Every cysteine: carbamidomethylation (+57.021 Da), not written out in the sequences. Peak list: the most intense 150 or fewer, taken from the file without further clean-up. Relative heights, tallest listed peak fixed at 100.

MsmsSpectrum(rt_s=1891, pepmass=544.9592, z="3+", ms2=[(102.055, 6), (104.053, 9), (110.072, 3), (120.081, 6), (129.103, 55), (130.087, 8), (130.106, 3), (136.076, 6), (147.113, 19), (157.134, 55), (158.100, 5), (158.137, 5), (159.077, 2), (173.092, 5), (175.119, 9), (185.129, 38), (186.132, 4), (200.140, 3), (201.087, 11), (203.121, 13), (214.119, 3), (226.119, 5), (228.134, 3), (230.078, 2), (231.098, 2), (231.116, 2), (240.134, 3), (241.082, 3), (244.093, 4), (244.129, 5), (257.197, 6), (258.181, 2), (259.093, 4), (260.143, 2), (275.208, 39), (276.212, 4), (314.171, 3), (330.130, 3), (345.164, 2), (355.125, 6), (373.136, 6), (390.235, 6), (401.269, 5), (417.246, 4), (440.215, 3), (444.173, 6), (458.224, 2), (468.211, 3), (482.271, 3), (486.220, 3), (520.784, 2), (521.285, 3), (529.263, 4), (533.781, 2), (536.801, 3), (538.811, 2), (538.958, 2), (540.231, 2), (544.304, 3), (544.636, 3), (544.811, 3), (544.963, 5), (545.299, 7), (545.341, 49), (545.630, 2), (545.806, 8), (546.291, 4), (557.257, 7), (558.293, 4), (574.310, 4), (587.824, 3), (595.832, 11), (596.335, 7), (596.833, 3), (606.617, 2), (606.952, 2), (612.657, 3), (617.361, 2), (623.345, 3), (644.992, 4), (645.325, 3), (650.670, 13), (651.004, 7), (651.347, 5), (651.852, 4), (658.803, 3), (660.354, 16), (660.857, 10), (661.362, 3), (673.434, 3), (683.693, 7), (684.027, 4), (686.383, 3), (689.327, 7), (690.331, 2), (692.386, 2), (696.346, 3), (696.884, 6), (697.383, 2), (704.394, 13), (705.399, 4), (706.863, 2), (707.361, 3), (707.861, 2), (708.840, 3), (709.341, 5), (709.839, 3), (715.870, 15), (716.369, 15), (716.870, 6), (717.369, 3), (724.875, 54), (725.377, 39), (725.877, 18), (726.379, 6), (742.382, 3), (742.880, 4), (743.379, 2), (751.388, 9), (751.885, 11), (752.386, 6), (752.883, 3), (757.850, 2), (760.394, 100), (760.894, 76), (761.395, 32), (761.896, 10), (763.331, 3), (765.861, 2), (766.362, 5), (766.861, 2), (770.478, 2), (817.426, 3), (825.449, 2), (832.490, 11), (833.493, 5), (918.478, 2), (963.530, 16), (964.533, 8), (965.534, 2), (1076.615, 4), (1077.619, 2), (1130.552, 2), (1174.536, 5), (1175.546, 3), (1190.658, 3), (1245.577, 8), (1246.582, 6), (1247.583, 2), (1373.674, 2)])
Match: IAEENIMKSNIDKK, confident
Monoisotopic mass: 1631.8553 Da; Matched intensity: 74%; Backbone bonds with an ion: 13 of 13; From protein: Protein FAM50A (FAM50A, Q14320); Neutral mass: 1631.856 Da
Peaks accounted for: y(13)(2+) at 760.394, y(13)(2+) 13C at 760.894, a(2) at 157.134, y(1)-H2O at 129.103, y(12)(2+) at 724.875, y(12)(2+) 13C at 725.377, y(2) at 275.208, b(2) at 185.129, y(13)(2+) 13C2 at 761.395, y(1) at 147.113, y(12)(2+) 13C2 at 725.877, y(8) at 963.530, y(11)(2+) at 660.354, y(12)-H2O(2+) at 715.870, y(12)-H2O(2+) 13C at 716.369, y(6) at 704.394, y(13)-NH3(2+) at 751.885, y(10)(2+) at 595.832, y(7) at 832.490, internal AE at 201.087, y(13)(2+) 13C3 at 761.896, y(11)(2+) 13C at 660.857, immonium M at 104.053, y(13)-H2O(2+) at 751.388, y(8) 13C at 964.533, y(1)-NH3 at 130.087, prec(3+) 13C at 545.299, b(5) at 557.257, y(10)(2+) 13C at 596.335, y(12)-H2O(2+) 13C2 at 716.870, immonium E at 102.055, internal EEN at 373.136, y(13)-NH3(2+) 13C at 752.386, y(2)-H2O at 257.197, y(12)(2+) 13C3 at 726.379, y(3) at 390.235, internal AEEN at 444.173, internal EEN-H2O at 355.125, internal AE-CO at 173.092, internal DK at 244.129, y(11)-H2O(2+) at 651.347, a(2) 13C at 158.137, prec(3+) at 544.963, y(7) 13C at 833.493, y(2) 13C at 276.212, y(6) 13C at 705.399, internal EE at 259.093, internal EN at 244.093, b(2) 13C at 186.132, y(11)-H2O(2+) 13C at 651.852, y(9) at 1076.615, a(5) at 529.263, y(1)-H2O 13C at 130.106, internal EENI at 486.220, internal AEE at 330.130, b(3) at 314.171, y(11)(2+) 13C2 at 661.362, internal EE-H2O at 241.082, y(12)-H2O(2+) 13C3 at 717.369, internal NI-CO at 200.140, y(8)(2+) at 482.271, y(6)-H2O at 686.383, y(10) at 1190.658, y(13)-NH3(2+) 13C2 at 752.883, internal NI at 228.134, y(10)(2+) 13C2 at 596.833, internal EE-CO at 231.098, y(5) at 617.361, y(9)(2+) at 538.811, prec(3+) 13C2 at 545.630, y(8) 13C2 at 965.534, b(5)-NH3 at 540.231, prec-H2O(3+) at 538.958, b(10) at 1130.552, internal MK at 260.143, y(9) 13C at 1077.619, y(2)-NH3 at 258.181

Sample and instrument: The sample under study is from Homo sapiens. Sample conditions: strain: K562; material: cytoplasmic fraction; extract: total protein; method: nanoLC-MS/MS Q Exactive Plus, data-dependent; fraction: unfractionated. enzyme=trypsin. Fragmentation mode: HCD.